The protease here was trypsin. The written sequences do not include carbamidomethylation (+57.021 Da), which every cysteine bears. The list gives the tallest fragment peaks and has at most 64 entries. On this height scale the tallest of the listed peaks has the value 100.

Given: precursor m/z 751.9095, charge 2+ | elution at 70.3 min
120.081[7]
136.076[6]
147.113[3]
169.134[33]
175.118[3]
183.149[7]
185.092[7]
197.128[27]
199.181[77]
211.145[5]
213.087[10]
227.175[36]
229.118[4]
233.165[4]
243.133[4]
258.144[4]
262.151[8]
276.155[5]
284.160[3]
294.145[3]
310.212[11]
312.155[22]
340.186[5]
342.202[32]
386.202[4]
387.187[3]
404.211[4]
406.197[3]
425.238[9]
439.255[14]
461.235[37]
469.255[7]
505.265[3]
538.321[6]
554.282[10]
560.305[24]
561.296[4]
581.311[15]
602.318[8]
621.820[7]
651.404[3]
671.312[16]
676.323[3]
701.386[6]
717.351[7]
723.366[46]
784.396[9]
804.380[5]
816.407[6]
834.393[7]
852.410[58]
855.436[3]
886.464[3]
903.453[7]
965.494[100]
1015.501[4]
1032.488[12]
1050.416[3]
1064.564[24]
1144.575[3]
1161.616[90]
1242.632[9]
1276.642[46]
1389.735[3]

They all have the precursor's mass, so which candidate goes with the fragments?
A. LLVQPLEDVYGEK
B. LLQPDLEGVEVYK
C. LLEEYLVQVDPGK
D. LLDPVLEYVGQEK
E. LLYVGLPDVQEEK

Answer D: LLDPVLEYVGQEK. In terms of matched b and y ions, the counts are 5 for A, 4 for B, 4 for C, 18 for D and 5 for E.

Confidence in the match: 0.99
What each peak is:
| m/z | ion |
|---|---|
| 147.113 | y1 |
| 276.155 | y2 |
| 404.211 | y3 |
| 461.235 | y4 |
| 560.305 | y5 |
| 723.366 | y6 |
| 852.410 | y7 |
| 965.494 | y8 |
| 1064.564 | y9 |
| 1161.616 | y10 |
| 581.311 | y10++ |
| 1276.642 | y11 |
| 1389.735 | y12 |
| 227.175 | b2 |
| 342.202 | b3 |
| 439.255 | b4 |
| 538.321 | b5 |
| 651.404 | b6 |
| 258.144 | y2-H2O |
| 386.202 | y3-H2O |
| 387.187 | y3-NH3 |
| 834.393 | y7-H2O |
| 199.181 | a2 |
| 169.134 | PV-CO internal |
| 185.092 | DP-CO internal |
| 197.128 | PV internal |
| 213.087 | DP internal |
| 229.118 | LD internal |
| 243.133 | LE internal |
| 310.212 | PVL internal |
| 312.155 | DPV internal |
| 406.197 | LEY internal |
| 425.238 | LDPV internal |
| 505.265 | VLEY internal |
| 602.318 | PVLEY internal |
| 701.386 | PVLEYV internal |
| 136.076 | immonium Y |